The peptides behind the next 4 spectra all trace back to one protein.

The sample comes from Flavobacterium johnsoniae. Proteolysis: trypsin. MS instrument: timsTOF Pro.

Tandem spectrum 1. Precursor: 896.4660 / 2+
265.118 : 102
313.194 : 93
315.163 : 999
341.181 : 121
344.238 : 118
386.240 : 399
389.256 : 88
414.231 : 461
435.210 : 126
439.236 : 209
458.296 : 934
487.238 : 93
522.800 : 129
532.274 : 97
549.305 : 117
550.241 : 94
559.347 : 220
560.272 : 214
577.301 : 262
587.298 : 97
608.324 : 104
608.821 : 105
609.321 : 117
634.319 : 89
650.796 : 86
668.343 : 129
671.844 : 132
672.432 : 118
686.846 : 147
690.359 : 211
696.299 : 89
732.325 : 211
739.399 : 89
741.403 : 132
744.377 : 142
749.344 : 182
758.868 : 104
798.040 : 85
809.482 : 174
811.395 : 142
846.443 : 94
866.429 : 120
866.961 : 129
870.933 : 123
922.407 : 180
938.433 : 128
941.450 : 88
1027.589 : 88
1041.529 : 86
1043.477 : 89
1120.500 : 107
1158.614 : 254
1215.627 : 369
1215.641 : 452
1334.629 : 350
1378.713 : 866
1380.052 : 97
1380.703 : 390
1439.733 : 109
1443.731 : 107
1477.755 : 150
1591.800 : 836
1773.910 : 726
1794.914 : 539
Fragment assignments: 458.296 (y4) | 559.347 (y5) | 672.432 (y6) | 809.482 (y7) | 1158.614 (y10) | 1215.641 (y11) | 608.324 (y11^2+) | 1378.713 (y12) | 1477.755 (y13) | 739.399 (y13^2+) | 1591.800 (y14) | 315.163 (b3) | 414.231 (b4) | 577.301 (b5) | 634.319 (b6) | 749.344 (b7) | 1120.500 (b10) | 1334.629 (b12) | 560.272 (b5-NH3) | 732.325 (b7-NH3) | 386.240 (a4) | 549.305 (a5) | 608.821 (y11^2+ iso1) | 609.321 (y11^2+ iso2)
Proposed peptides:
  TVNVYGDFSHLTPTIK | near certain, 99%

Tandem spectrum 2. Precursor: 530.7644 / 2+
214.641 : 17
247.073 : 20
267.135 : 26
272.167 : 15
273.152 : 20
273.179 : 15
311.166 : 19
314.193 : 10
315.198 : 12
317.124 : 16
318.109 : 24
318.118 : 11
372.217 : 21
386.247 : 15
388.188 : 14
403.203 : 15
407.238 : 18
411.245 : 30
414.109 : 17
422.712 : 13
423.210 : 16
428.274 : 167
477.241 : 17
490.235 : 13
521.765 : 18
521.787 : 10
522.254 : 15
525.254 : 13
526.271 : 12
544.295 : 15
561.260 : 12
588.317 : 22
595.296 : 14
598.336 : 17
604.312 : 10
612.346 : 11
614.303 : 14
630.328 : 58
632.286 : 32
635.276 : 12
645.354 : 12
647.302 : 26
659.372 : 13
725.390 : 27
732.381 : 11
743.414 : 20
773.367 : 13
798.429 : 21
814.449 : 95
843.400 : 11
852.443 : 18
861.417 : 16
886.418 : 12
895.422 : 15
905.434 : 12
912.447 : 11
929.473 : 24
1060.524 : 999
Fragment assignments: 428.274 (y3) | 630.328 (y5) | 743.414 (y6) | 372.217 (y6^2+) | 814.449 (y7) | 929.473 (y8) | 247.073 (b2) | 318.109 (b3) | 886.418 (b8) | 314.193 (y2-NH3) | 411.245 (y3-NH3) | 526.271 (y4-NH3) | 912.447 (y8-NH3) | 521.765 (prec-H2O^2+) | 522.254 (prec-NH3^2+)
Proposed peptides:
  MN[+0.9840]ALSDPRR | near certain, 99%

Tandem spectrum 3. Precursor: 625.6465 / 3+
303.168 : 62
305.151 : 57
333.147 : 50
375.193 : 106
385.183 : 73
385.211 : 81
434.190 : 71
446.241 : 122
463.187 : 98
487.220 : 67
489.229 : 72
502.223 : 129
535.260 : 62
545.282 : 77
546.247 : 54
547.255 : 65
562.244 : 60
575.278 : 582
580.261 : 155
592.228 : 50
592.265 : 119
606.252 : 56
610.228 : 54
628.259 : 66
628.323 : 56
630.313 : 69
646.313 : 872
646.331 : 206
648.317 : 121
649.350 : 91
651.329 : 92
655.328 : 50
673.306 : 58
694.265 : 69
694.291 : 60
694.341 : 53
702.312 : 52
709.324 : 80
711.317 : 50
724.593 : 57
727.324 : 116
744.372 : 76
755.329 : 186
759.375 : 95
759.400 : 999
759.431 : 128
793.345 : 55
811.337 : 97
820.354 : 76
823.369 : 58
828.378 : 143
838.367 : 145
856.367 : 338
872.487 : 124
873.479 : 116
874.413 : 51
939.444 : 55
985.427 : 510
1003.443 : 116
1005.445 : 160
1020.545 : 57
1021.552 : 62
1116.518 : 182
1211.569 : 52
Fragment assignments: 375.193 (y3) | 446.241 (y4) | 575.278 (y5) | 646.313 (y6) | 759.400 (y7) | 872.487 (y8) | 628.259 (b5) | 727.324 (b6) | 856.367 (b7) | 1003.443 (b8) | 1116.518 (b9) | 709.324 (b6-H2O) | 838.367 (b7-H2O) | 985.427 (b8-H2O) | 828.378 (a7)
Proposed peptides:
  FTYSEVEFLLAEAAER | near certain, 99%

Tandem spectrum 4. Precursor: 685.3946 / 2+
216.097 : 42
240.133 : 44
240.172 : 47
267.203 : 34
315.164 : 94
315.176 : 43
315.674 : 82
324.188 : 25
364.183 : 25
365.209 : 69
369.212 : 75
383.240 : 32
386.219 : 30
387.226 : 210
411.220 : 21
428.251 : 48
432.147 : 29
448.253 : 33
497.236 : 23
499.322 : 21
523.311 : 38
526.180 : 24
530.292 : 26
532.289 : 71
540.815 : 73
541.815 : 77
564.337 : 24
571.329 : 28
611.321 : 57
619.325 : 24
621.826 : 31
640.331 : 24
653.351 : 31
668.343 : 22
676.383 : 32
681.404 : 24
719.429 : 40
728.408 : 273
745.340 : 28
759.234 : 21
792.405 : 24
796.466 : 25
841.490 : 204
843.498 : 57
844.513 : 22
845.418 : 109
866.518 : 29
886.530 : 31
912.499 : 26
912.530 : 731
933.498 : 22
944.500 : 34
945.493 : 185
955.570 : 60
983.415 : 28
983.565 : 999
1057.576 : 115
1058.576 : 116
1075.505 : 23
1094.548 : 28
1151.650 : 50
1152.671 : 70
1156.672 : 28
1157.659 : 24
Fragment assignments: 387.226 (y4) | 532.289 (b4) | 728.408 (b6) | 841.490 (b7) | 912.530 (b8) | 983.565 (b9) | 540.815 (b10^2+) | 1151.650 (b11) | 369.212 (y4-H2O) | 611.321 (b5-H2O) | 448.253 (b8-NH3^2+) | 955.570 (a9) | 676.383 (prec-H2O^2+) | 240.133 (int(AAP))
Proposed peptides:
  RLDFPVLAAPAVT | near certain, 99%

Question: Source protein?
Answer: RagB/SusD domain protein (Fjoh_0404, A5FMX2).

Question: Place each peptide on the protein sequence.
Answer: MNALSDPRR (289-297), TVNVYGDFSHLTPTIK (318-333), FTYSEVEFLLAEAAER (342-357), RLDFPVLAAPAVT (430-442).

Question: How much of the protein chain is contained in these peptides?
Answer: The sequence coverage is 54 of 488 residues, equal to 11%.